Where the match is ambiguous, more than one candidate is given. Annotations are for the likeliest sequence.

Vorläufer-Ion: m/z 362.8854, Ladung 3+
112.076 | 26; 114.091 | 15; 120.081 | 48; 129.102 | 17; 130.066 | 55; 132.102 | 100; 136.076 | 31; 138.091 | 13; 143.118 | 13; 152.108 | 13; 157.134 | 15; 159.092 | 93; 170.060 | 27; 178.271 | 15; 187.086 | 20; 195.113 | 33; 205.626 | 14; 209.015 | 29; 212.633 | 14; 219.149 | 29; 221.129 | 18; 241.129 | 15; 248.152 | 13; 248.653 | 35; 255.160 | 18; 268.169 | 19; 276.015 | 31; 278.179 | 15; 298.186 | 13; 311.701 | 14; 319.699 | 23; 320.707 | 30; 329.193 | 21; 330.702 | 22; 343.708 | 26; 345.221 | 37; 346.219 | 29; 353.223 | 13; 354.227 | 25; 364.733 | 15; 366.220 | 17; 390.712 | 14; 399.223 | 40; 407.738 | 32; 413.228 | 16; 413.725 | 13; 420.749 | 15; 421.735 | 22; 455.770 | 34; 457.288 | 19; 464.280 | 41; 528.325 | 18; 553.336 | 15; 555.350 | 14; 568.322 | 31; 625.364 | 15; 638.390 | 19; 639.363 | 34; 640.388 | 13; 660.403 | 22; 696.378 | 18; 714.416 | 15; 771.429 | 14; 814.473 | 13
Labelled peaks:
- y1 +L, 132.102
- b3 +TRA, 329.193
- b4 +K, 457.288
- b6 +WQ, 771.429
- b7^2+ +A, 421.735
- y1-H2O, 114.091
- b2-NH3, 241.129
- b5-H2O, 625.364
- Imm-W, 159.092
Leading candidate: TRAKWQALL
Confidence: very strong
Modified residues: none; Chemical formula: C50H83N15O12; Calculated mass: 1085.6346 Da; Error: -0.2 ppm; Explained intensity: 20%; Backbone bonds with an ion: 5 of 8; Species: Homo sapiens; Observed mass: 1085.634 Da; Order not fixed by the main ion series: T1-A3, W5-Q6

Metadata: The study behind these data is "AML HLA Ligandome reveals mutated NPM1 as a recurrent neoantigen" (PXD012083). The analysed material came from Homo sapiens. Cell lysis, HLA class I capture with W6/32 or HLA-DR capture with L243 on Protein A Sepharose, acetic acid elution, MWCO filtration, C18 StageTip desalting; nanoLC-MS/MS on in-house C18 columns, Orbitrap Elite (patients) or Fusion Lumos (cell lines). No protease step here; the peptides were measured undigested. MS2 fragmentation method: HCD.